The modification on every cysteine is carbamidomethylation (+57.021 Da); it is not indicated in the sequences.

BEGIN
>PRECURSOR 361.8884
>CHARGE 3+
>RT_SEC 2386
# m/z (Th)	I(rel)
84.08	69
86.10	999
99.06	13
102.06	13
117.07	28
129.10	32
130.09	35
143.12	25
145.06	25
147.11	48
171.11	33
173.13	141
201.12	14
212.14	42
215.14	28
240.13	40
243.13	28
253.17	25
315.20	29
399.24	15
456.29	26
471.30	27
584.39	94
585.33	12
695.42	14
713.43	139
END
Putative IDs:
#1 LGSIELRPAK | 0.99
Formula: C48H86N14O14
Monoisotopic mass: 1082.6448 Da
Precursor mass error: -1.3 ppm
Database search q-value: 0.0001
Peak identities:
147.11	y1
315.20	y3
471.30	y4
584.39	y5
713.43	y6
171.11	b2
129.10	y1-H2O
130.09	y1-NH3
201.12	y2-NH3
695.42	y6-H2O
240.13	b3-H2O
143.12	a2
117.07	int. GS-CO
145.06	int. GS
215.14	int. IE-CO
243.13	int. IE
399.24	int. ELR
84.08	K-NH3 immonium
86.10	L/I immonium
102.06	E immonium

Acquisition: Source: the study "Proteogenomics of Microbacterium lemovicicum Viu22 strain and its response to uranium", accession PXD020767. The sample was sourced from Microbacterium sp. LEw-1055. Conditions of this sample: strain: Viu22. Cleaved with trypsin. The instrument used was Q Exactive HF.